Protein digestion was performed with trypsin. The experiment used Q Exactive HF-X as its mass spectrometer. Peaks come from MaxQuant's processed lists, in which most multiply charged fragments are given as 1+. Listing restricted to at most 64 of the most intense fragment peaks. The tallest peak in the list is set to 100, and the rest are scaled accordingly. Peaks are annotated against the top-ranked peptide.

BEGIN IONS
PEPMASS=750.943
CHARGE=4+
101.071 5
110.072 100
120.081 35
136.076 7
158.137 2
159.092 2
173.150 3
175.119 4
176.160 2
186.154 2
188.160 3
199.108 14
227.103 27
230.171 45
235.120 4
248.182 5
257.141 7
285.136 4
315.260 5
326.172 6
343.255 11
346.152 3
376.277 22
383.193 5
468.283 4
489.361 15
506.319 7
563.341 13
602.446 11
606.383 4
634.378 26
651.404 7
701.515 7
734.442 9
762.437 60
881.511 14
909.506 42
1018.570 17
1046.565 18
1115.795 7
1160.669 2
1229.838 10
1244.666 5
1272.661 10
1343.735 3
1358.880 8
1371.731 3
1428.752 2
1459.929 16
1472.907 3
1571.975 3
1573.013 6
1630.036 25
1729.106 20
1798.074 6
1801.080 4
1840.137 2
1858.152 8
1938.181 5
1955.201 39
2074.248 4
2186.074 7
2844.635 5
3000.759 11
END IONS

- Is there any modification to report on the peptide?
  Yes. Modification list: a TMT 6/10/11-plex tag on the N-terminus, a TMT 6/10/11-plex tag on K17 and a TMT 6/10/11-plex tag on K21.

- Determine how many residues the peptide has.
  Number of residues: 21.

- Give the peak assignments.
  101.071: imm. Q
110.072: imm. H
120.081: imm. F
136.076: imm. Y
199.108: PE-CO internal
227.103: PE internal
230.171: whole tag
235.120: HP internal
257.141: FH-CO internal
285.136: FH internal
315.260: a1
326.172: PEV internal
343.255: b1
376.277: y1
383.193: PEVG internal
489.361: y2
506.319: b2
563.341: b3
602.446: y3
606.383: a4
634.378: b4
701.515: y4
734.442: a5
762.437: b5
881.511: a6
909.506: b6
1018.570: a7
1046.565: b7
1115.795: y6
1229.838: y7
1244.666: a9
1272.661: b9
1343.735: a10
1358.880: y8
1371.731: b10
1428.752: b11
1459.929: y9
1573.013: y10
1630.036: y11
1729.106: y12
1840.137: y13-H2O
1858.152: y13
1938.181: y14-NH3
1955.201: y14
2074.248: y15-H2O
3000.759: precursor

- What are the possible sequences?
  (+229.16)-LYGAQFHPEVGLTENGK(+229.16)VILK(+229.16)
Estimated confidence: 99%

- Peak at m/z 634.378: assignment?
  The peak at m/z 634.378 belongs to b4, i.e. the first 4 residues (LYGA), charge 1+.